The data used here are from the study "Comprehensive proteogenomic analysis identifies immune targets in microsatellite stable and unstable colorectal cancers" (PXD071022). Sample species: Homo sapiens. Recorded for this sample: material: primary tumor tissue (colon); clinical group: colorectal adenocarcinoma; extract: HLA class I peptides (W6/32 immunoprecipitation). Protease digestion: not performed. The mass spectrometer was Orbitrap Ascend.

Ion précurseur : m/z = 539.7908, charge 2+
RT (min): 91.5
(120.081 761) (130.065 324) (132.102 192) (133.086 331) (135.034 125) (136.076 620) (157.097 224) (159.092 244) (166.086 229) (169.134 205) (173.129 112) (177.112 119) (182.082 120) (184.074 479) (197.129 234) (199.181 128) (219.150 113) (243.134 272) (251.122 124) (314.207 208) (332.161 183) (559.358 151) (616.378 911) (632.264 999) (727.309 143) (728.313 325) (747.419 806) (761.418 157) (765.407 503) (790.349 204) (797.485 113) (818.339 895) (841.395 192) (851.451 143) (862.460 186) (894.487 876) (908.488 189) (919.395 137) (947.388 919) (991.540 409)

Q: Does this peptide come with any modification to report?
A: No reportable modification.

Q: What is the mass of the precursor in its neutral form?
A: M = (m/z − 1.00728) × 2 = 1077.567 Da.

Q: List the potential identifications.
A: SPFMGSLRAL [confident]

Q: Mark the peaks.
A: 616.378 [y6], 894.487 [y8], 747.419 [y7], 120.081 [immonium F], 991.540 [y9], 157.097 [a2], 132.102 [y1], 332.161 [b3], 559.358 [y5]